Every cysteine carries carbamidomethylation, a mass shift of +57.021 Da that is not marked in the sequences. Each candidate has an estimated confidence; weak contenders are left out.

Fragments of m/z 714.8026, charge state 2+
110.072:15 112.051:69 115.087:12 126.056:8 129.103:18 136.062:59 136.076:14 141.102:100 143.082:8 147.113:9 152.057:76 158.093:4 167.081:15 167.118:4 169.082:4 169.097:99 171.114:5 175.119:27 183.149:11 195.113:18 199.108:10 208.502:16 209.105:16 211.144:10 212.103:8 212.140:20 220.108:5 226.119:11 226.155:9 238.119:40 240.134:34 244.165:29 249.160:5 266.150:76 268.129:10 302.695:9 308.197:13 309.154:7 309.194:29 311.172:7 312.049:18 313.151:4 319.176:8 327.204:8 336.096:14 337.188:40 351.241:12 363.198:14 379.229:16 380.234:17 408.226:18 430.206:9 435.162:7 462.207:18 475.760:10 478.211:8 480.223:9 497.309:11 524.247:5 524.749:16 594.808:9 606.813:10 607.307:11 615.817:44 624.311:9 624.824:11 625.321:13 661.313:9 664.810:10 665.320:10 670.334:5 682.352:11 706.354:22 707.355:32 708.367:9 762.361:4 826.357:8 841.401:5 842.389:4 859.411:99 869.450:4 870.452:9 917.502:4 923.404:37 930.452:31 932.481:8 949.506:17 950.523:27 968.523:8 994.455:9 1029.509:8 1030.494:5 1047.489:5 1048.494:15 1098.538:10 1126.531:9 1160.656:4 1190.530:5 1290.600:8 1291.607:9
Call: APS[Phospho]VAPTNMTGM[Oxidation]R
Chance of being right: 85%
Other contenders: APS[Phospho]VAPTNM[Oxidation]TGMR - 15%
Modified residues: phosphorylation on S3 and oxidation on M12; Chemical formula: C54H94N17O22PS2; Theoretical neutral mass: 1427.5938 Da; Matched intensity: 34%; Cleavages seen: 7 of 12; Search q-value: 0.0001; Species: Neurospora crassa; Precursor neutral mass: 1427.591 Da
Annotation for the first candidate:
* 141.102 = a2
* 158.093 = y1-NH3
* 169.097 = b2
* 175.119 = y1
* 238.119 = b3-H3PO4
* 313.151 = int PTN
* 336.096 = b3
* 337.188 = b4-H3PO4
* 408.226 = b5-H3PO4
* 430.206 = y8-CH4SO++
* 435.162 = b4
* 462.207 = y8++
* 480.223 = y4
* 661.313 = y6-CH4SO
* 762.361 = y7-CH4SO
* 826.357 = y7
* 859.411 = y8-CH4SO
* 923.404 = y8
* 930.452 = y9-CH4SO
* 994.455 = y9
* 1029.509 = y10-CH4SO

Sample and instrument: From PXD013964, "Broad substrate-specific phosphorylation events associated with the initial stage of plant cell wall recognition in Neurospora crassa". The sample originates from Neurospora crassa. Sample details: strain: FGSC 2489; genotype: wild type; medium: Vogel's salts, pre-grown on 2% sucrose; treatment: glucomannodextrins; dose: 2 mM; time: 2 minute; extract: IMAC phosphopeptide enrichment. Peptides were generated by digestion with trypsin. Acquisition was done on Q Exactive.